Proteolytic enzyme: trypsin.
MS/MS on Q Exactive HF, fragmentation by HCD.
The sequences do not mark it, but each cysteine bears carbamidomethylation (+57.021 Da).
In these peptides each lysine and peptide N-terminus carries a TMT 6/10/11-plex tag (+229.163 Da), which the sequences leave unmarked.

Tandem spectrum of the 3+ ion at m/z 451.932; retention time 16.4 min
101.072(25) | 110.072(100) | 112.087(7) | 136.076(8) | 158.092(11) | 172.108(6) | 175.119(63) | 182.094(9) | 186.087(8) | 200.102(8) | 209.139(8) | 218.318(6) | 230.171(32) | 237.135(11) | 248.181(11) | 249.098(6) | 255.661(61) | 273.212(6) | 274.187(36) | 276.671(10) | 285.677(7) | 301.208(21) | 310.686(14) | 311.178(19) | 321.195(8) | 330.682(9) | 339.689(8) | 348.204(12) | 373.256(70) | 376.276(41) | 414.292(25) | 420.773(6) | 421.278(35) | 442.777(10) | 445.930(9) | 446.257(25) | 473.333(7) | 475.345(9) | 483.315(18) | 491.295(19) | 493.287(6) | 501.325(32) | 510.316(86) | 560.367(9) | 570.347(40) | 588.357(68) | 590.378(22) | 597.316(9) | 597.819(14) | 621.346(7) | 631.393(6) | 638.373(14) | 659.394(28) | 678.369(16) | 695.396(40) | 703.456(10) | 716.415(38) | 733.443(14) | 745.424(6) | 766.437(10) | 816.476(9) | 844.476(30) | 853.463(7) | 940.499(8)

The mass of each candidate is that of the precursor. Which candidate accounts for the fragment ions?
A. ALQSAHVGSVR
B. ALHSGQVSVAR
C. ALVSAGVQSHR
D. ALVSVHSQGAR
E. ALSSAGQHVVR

E fits best. b and y ions matched to peaks: 5 for A, 9 for B, 4 for C, 4 for D and 18 for E.

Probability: 0.99
Labelled peaks: 110.072 = imm. H, 510.316 = y4, 373.256 = y3, 588.357 = b4, 175.119 = y1, 255.661 = y4++, 570.347 = b4-H2O, 695.396 = y6, 716.415 = b6, 274.187 = y2, 501.325 = b3, 230.171 = tag ion, 844.476 = b7, 659.394 = b5, 414.292 = b2, 446.257 = precursor-NH3+++, 101.072 = imm. Q, 301.208 = b1, 311.178 = y5-NH3++, 483.315 = b3-H2O, 678.369 = y6-NH3, 638.373 = y5, 348.204 = y6++, 158.092 = y1-NH3, 237.135 = internal-HV, 766.437 = y7, 816.476 = a7, 445.930 = precursor-H2O+++, 186.087 = internal-GQ, 940.499 = y9, 209.139 = internal-HV-CO, 339.689 = y6-NH3++, 853.463 = y8, 621.346 = y5-NH3, 473.333 = a3, 112.087 = imm. R-NH3, 493.287 = y4-NH3, 273.212 = a1